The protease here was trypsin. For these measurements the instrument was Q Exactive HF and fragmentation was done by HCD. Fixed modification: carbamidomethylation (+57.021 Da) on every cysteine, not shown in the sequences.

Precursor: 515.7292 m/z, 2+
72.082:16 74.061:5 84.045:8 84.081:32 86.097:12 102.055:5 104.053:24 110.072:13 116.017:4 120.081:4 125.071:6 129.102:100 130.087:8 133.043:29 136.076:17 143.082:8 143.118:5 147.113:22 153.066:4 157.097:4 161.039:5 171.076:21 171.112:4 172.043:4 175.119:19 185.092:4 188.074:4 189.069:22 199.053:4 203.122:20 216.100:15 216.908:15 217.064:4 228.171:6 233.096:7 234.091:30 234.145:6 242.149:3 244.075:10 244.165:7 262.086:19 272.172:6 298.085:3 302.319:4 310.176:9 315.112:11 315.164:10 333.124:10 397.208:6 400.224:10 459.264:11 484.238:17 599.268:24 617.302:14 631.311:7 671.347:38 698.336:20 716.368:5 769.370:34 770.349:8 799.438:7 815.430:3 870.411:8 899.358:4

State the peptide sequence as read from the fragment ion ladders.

For the precursor at m/z 515.7292 in charge state 2+, the neutral mass is 1029.444 Da.

For the y series, read from the C-terminus and start from water plus a proton (19.018):
y1 147.113: +128.095 = K
y2 310.176: +163.063 = Y
y3 397.208: +87.032 = S
y4 484.238: +87.030 = S
y5 599.268: +115.030 = D
y6 698.336: +99.068 = V
y7 769.370: +71.034 = A
y8 870.411: +101.041 = T
From the last y ion to the intact peptide (MH+): 160.04 = C(+57.02)

Reading the b ions from the N-terminus, with a proton (1.007) as the start:
b2 262.086: +261.079 = possibly C(+57.02) + T, or M(+15.99) + N
b3 333.124: +71.038 = A

The peptide in the match is CTAVDSSYK, at 1029.444 Da by calculation.

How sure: high, 99%
Peaks accounted for: {"imm. V": 72.082, "imm. T": 74.061, "imm. K-NH3": 84.081, "y1-H2O": 129.102, "y1-NH3": 130.087, "a1": 133.043, "imm. Y": 136.076, "y1": 147.113, "a2": 234.091, "b2-H2O": 244.075, "b2": 262.086, "y2": 310.176, "b3-H2O": 315.112, "b3": 333.124, "y3": 397.208, "y4": 484.238, "y5": 599.268, "y6": 698.336, "y7": 769.370, "y8": 870.411}